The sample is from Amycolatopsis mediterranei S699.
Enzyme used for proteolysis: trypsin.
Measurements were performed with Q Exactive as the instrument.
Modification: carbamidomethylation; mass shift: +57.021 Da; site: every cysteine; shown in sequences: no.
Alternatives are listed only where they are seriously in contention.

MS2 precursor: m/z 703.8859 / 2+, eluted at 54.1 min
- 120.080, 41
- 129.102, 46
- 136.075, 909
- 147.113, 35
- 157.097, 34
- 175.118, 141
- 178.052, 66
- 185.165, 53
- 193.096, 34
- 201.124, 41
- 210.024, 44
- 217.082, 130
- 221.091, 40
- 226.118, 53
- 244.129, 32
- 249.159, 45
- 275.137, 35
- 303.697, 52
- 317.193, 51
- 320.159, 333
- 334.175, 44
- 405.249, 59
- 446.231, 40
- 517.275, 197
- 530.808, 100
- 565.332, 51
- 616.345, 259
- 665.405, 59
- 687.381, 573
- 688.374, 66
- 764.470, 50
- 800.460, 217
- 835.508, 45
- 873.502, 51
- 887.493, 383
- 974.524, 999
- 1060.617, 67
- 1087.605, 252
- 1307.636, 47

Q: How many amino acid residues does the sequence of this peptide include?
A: 14 amino acid residues.

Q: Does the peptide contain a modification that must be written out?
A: No, there is none to report.

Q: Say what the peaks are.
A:
175.118	y1
317.193	y3
446.231	y4
517.275	y5
616.345	y6
687.381	y7
800.460	y8
887.493	y9
974.524	y10
1087.605	y11
157.097	b2
320.159	b3
129.102	a2
193.096	int GY-CO
201.124	int LS
221.091	int GY
334.175	int GYL
136.075	immonium Y

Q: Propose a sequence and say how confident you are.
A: VGYLSSLAVAEAAR (confidence 99%)